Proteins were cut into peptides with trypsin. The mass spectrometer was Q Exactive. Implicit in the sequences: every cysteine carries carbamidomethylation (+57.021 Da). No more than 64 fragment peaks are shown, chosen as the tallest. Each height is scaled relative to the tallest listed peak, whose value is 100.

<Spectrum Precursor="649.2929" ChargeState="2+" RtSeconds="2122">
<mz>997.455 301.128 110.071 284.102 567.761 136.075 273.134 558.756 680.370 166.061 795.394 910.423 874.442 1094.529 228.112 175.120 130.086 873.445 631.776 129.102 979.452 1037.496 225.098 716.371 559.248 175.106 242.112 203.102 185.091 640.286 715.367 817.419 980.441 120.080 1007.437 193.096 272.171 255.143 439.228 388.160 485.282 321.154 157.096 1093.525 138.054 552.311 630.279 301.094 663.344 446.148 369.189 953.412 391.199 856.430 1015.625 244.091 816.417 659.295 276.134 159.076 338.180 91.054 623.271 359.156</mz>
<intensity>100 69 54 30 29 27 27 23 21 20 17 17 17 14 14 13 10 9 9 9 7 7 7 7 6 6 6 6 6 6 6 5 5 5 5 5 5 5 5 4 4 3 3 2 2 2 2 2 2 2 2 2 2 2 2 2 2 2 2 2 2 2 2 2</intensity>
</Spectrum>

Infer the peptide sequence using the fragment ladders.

The precursor at m/z 649.2929 with charge 2+ has a neutral mass of 1296.571 Da.

y ions in order from the C-terminus, measured from water plus a proton (19.018):
y1 175.120: +156.102 = R
y2 338.180: +163.060 = Y
y3 439.228: +101.048 = T
y4 552.311: +113.083 = L/I
y5 680.370: +128.059 = Q
y6 795.394: +115.024 = D
y7 910.423: +115.029 = D
y8 997.455: +87.032 = S
Whole peptide (MH+) minus the last y ion: 300.12 = a gap consistent with H + Y, or N + W

Series: b; read from: N-terminus; start: a proton (1.007):
b2 301.128: +300.121 = a gap consistent with H + Y, or N + W
b3 388.160: +87.032 = S

Result: <300.121>SDDQLTYR, incomplete where a mass is shown. Mass does not tell L from I, so L stands for either.

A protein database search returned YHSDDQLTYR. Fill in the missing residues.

YH weighs 300.122, for the gap of 300.121.
Total: 1296.573 Da calculated, 1296.571 Da from the precursor.

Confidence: 0.99
Ion assignments: {"110.071": "H immonium", "136.075": "Y immonium", "175.120": "y1", "225.098": "internal HS", "244.091": "internal DQ", "273.134": "a2", "301.128": "b2", "321.154": "y2-NH3", "338.180": "y2", "388.160": "b3", "439.228": "y3", "446.148": "internal SDDQ", "552.311": "y4", "558.756": "y9-H2O(2+)", "559.248": "y9-NH3(2+)", "567.761": "y9(2+)", "640.286": "parent-H2O(2+)", "663.344": "y5-NH3", "680.370": "y5", "795.394": "y6", "910.423": "y7", "979.452": "y8-H2O", "997.455": "y8"}
Probable second peptide in the scan: TTGYGTTEVNPR/2 at m/z 648.32, with b2 203.102, y2 272.171, y4 485.282, y6 715.367, y7 816.417, y8 873.445, y10 1093.525